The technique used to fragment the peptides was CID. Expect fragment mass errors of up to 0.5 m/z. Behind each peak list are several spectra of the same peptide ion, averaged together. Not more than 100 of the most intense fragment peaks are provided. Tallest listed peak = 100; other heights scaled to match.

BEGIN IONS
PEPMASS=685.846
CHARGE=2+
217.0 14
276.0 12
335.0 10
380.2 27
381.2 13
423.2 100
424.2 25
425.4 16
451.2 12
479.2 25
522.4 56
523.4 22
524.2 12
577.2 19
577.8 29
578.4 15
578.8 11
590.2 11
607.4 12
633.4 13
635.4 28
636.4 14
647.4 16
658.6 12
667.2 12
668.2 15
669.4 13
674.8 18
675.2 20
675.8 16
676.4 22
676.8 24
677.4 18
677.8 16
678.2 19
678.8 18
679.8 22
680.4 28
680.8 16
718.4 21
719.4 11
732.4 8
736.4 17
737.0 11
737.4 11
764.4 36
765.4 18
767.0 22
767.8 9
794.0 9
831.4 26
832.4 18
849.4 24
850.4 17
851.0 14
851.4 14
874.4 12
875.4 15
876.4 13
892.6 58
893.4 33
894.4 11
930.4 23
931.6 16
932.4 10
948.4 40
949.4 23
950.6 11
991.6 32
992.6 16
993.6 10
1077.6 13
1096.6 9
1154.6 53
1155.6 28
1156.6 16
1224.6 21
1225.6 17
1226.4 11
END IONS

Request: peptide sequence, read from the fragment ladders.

Precursor at m/z 685.846 and 2+, hence neutral mass 1369.677 Da.

Beginning at water plus a proton (19.018), read the y ions from the C-terminus:
y 423.2: +404.2 = a gap that this step does not resolve
y 522.4: +99.2 = V
y 635.4: +113.0 = L/I
y 764.4: +129.0 = E
y 892.6: +128.2 = K/Q
y 991.6: +99.0 = V
y 1154.6: +163.0 = Y
Interval from the last y ion to the full peptide (MH+): 216.1 = a mass that would fit C + L/I, or D + T, or E + S

The b series is read from the N-terminus and starts from a proton (1.007):
b2 217.0: +216.0 = a mass that would fit C + L/I, or D + T, or E + S
b3 380.2: +163.2 = Y
b4 479.2: +99.0 = V
b5 607.4: +128.2 = K/Q
b6 736.4: +129.0 = E
b7 849.4: +113.0 = L/I
b8 948.4: +99.0 = V
b10 1224.6: +276.2 = a mass that would fit E + F, or E + M(+15.99), or L/I + Y
Final b -> MH+ less water: 128.1 = K/Q

Result: [216.0]YV(K/Q)ELV[276.2](K/Q), incomplete where a mass is shown. L = Leu or Ile.

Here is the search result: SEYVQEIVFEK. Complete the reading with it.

- SE: calculated 216.075, observed 216.0
- FE: calculated 276.111, observed 276.2
Calculated mass 1369.677 Da; observed 1369.677 Da.

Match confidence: 99%
Annotated peaks: 423.2 is y3, 522.4 is y4, 635.4 is y5, 764.4 is y6, 892.6 is y7, 991.6 is y8, 1154.6 is y9, 577.8 is y9 2+, 217.0 is b2, 380.2 is b3, 479.2 is b4, 607.4 is b5, 736.4 is b6, 849.4 is b7, 948.4 is b8, 1224.6 is b10, 590.2 is b5-NH3, 718.4 is b6-H2O, 831.4 is b7-H2O, 930.4 is b8-H2O, 1077.6 is b9-H2O, 451.2 is a4, 676.8 is prec-H2O 2+, 424.2 is y3 M+1, 523.4 is y4 M+1, 636.4 is y5 M+1, 719.4 is b6-H2O M+1, 765.4 is y6 M+1, 850.4 is b7 M+1, 893.4 is y7 M+1, 931.6 is b8-H2O M+1, 949.4 is b8 M+1, 992.6 is y8 M+1, 1155.6 is y9 M+1, 1225.6 is b10 M+1